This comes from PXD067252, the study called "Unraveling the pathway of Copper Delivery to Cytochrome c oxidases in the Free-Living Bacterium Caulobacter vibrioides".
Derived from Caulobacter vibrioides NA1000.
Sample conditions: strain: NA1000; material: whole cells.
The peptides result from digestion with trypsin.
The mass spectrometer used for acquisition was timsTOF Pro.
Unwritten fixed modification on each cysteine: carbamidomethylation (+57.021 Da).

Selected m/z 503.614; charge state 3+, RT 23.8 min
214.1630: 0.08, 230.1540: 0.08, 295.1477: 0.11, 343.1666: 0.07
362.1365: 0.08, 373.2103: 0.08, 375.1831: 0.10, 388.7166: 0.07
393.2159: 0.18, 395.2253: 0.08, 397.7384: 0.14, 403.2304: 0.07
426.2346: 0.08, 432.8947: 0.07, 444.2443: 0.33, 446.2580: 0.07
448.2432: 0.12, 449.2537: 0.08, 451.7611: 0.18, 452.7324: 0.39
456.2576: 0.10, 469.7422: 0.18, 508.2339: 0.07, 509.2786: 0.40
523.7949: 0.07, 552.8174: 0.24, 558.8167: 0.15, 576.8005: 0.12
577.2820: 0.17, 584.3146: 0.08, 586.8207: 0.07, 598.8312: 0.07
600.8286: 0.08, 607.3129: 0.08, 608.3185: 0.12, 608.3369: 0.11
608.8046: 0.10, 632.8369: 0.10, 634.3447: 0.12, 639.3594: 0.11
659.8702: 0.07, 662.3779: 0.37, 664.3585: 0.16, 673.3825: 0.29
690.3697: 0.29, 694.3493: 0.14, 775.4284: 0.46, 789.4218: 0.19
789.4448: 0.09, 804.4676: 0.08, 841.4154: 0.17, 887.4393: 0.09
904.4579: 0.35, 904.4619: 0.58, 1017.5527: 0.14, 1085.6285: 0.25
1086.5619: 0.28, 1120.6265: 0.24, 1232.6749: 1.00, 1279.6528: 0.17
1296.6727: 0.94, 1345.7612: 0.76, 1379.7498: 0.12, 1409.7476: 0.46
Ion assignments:
- y3 +VM[Oxidation]K, 393.2159
- y4 +D, 508.2339
- y5 +V, 607.3129
- y10^2, 584.3146
- y11 +E, 1296.6727
- y11^3, 432.8947
- y12 +L, 1409.7476
- b7, 789.4448
- b7^2, 395.2253
- b8^2 +I, 451.7611
- b10^2 +VD, 558.8167
- b11^2 +V, 608.3369
- y4-CH4SO, 444.2443
- y11-CH4SO, 1232.6749
- y11-NH3, 1279.6528
- y12-CH4SO, 1345.7612
- DVM[Oxidation] internal, 362.1365
- GRPH internal, 448.2432
- LEGR internal, 456.2576
Peptide candidates:
1) VLEGRPHIVDVM[Oxidation]K, probability 99%
Theoretical neutral mass: 1507.8181 Da | Explained intensity: 40% | Bond coverage: 8 of 12 | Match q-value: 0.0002 | Source protein: Carbamoyl phosphate synthase large chain (carB, Q9A4D6) | Location: 1020-1032 | Protein's organism: Caulobacter vibrioides | Order taken from the database: G4-H7, M12-K13